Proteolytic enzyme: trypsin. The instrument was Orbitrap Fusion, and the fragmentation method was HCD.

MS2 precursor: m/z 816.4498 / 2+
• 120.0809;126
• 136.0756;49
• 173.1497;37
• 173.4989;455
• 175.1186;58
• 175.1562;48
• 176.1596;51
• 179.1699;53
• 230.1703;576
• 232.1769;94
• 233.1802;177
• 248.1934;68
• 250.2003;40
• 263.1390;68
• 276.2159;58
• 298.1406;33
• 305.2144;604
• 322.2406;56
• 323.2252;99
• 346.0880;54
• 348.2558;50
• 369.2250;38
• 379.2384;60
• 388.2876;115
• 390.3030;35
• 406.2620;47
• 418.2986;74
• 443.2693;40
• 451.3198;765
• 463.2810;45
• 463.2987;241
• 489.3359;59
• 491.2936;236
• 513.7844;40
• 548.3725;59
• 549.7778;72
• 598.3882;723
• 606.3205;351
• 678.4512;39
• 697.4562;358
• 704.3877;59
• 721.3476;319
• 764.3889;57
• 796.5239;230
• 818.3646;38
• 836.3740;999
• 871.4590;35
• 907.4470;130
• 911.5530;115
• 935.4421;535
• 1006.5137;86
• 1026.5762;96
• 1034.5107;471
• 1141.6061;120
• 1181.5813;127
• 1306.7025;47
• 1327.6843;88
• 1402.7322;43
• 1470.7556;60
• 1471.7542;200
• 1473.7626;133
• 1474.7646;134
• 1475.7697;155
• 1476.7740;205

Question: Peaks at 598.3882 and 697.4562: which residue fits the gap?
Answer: Gap: 99.0680 | Match: valine (V) | Residue mass: 99.0684

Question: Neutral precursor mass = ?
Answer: 1630.885 Da, where the mass equals 2 times (m/z − 1.00728).

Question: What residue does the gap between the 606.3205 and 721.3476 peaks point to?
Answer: A difference of 115.0271 is observed; it matches aspartate (D), residue mass 115.0269.

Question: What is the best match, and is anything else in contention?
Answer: [+304.2071]-WDDDVVFK[+304.2071] (confidence 99%)

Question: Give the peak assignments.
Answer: 120.0809 immonium F; 305.2144 cleaved tag; 346.0880 internal DDD; 451.3198 y1; 463.2987 a1; 491.2936 b1; 598.3882 y2; 606.3205 b2; 697.4562 y3; 721.3476 b3; 796.5239 y4; 818.3646 b4-18; 836.3740 b4; 907.4470 a5; 911.5530 y5; 935.4421 b5; 1006.5137 a6; 1026.5762 y6; 1034.5107 b6; 1141.6061 y7; 1181.5813 b7

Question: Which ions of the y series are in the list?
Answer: y1, y2, y3, y4, y5, y6 and y7.